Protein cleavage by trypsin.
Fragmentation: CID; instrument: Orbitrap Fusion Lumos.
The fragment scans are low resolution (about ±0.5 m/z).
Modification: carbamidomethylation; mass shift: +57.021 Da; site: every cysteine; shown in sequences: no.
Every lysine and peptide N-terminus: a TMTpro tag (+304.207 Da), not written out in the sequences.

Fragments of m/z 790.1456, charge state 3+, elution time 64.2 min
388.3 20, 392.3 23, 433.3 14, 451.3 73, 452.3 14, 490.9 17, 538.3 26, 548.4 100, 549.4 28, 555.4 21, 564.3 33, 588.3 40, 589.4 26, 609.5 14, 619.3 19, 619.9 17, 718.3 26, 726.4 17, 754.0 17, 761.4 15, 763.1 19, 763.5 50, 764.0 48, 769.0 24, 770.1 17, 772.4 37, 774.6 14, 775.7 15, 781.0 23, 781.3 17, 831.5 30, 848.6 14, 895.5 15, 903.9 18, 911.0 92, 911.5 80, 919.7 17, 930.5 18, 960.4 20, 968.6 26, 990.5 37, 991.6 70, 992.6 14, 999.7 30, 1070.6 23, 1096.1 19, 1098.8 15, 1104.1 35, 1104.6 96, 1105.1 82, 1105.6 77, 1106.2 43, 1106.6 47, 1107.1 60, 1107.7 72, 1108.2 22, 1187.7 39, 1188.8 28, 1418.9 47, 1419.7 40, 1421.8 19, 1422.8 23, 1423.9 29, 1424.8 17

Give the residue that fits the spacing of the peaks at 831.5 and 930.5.
They sit 99.0 apart, and that matches valine (V) (residue mass 99.1).

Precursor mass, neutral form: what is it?
(m/z − 1.00728) × 3 = 2367.415 Da.

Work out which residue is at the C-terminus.
Residue: lysine (K).

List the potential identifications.
  QGEVIVSIEEKPK: 0.99

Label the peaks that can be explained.
b1	433.3
y1	451.3
y1 13C	452.3
y3++	490.9
y2	548.4
y2 13C	549.4
y4++	555.4
b3	619.3
y5++	619.9
b4	718.3
b5	831.5
b11++	911.0
b6	930.5
y12++	968.6

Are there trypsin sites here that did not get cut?
It has none.

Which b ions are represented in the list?
b1, b3, b4, b5, b6 and b11.

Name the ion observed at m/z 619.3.
The peak at m/z 619.3 belongs to b3, i.e. the first 3 residues (QGE), charge 1+.